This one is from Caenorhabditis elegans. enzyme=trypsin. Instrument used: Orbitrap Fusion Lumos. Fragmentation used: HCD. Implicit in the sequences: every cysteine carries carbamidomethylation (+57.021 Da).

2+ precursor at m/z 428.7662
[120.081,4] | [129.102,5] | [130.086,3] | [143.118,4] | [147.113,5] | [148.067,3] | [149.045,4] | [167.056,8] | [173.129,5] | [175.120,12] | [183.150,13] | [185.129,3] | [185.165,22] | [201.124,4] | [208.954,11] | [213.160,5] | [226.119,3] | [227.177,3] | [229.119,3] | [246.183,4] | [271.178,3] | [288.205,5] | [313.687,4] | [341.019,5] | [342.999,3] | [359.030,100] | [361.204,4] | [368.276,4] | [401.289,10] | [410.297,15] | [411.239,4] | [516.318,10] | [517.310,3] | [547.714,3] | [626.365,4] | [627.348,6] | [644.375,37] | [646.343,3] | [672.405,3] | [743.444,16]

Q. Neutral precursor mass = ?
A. 855.518 Da, obtained as 2 × (m/z − 1.00728).

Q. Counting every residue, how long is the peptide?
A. Residues: 7.

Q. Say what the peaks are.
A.
175.120	y1 +R
288.205	y2 +L
401.289	y3 +I
516.318	y4 +D
644.375	y5 +Q
743.444	y6 +V
213.160	b2 +LV
271.178	y2-NH3
626.365	y5-H2O
627.348	y5-NH3
313.687	y5-H2O++
185.165	a2

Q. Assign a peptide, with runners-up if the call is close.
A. LVQDILR
Match confidence: firm, 99%

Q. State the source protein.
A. Argonaute protein hrde-1 (hrde-1, Q09249), residues 512 to 518.

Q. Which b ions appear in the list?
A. b2.

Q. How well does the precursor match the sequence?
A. From the calculated m/z, 428.7662, an error of +0.1 ppm follows.